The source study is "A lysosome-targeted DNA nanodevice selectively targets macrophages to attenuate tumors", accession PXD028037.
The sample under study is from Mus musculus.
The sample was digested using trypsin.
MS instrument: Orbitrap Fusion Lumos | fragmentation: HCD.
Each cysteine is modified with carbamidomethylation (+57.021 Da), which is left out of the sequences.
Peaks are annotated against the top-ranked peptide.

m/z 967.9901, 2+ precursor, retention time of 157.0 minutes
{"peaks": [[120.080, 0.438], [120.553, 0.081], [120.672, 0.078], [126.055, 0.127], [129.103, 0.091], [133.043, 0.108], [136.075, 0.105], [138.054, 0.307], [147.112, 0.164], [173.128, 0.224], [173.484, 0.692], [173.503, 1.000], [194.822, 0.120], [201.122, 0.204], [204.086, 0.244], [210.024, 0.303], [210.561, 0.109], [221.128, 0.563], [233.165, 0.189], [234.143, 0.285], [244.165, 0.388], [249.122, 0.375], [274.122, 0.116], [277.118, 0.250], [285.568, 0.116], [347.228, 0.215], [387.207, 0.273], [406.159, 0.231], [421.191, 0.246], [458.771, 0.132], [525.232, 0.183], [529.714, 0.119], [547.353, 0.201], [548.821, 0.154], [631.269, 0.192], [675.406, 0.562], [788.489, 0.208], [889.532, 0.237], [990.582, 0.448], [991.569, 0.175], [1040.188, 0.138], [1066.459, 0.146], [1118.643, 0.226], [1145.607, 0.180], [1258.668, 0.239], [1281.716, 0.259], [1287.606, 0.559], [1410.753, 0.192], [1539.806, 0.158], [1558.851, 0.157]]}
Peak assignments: 120.080 -> immonium F, 129.103 -> y(1)-H2O, 136.075 -> immonium Y, 147.112 -> y(1), 221.128 -> a(2), 234.143 -> y(2), 249.122 -> b(2), 347.228 -> y(3), 406.159 -> int. FEE, 525.232 -> b(4), 547.353 -> y(5), 675.406 -> y(7), 788.489 -> y(8), 889.532 -> y(9), 990.582 -> y(10), 1118.643 -> y(11), 1281.716 -> y(12), 1410.753 -> y(13), 1539.806 -> y(14)
Assignment: TFFEEYQTTLGASILSK
How sure: confident
Alternative assignments: none close
PTMs: none
Monoisotopic mass: 1933.9673 Da
Cleavages seen: 13 of 16
Protein match: Ras-related protein Rab-7b (Rab7b, Q8VEA8)
Protein's organism: Mus musculus
Order not shown by the fragments: T1-F2, G11-A12, S13-I14